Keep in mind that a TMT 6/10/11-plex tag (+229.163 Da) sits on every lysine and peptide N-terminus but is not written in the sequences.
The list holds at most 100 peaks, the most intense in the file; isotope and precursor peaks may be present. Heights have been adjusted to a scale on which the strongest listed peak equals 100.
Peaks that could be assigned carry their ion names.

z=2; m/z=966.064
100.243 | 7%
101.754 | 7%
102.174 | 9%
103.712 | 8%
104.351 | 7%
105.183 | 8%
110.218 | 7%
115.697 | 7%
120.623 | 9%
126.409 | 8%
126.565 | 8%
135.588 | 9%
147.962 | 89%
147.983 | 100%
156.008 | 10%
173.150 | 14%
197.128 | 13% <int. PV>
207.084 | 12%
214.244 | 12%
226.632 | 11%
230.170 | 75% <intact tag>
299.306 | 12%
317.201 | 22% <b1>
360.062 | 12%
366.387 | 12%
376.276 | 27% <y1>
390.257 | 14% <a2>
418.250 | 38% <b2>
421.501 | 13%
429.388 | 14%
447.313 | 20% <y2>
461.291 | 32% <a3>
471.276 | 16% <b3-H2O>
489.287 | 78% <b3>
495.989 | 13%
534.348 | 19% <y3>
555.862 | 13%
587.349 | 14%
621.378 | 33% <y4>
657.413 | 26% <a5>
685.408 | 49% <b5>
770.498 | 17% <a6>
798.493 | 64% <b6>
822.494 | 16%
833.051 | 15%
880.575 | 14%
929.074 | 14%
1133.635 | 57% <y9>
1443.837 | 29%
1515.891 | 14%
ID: STAPVLPTNTVSSAK
Confidence: 0.99
Other contenders: none
Mods: only the fixed ones
Calculated mass: 1930.1141 Da
Matched intensity: 52%
Cleavages seen: 9 of 14
Observed mass: 1930.113 Da
Stretches of unproven order: P4-V5, P7-V11

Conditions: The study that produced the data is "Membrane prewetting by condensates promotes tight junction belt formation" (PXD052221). Biological source: Canis lupus familiaris. APEX2 biotin-phenol labelling, SP3 digestion with trypsin, TMT10plex labelling, high-pH fractionation into 6 fractions, nanoLC on Orbitrap Fusion Lumos, data-dependent acquisition. Digest: trypsin. Instrument = Orbitrap Fusion Lumos.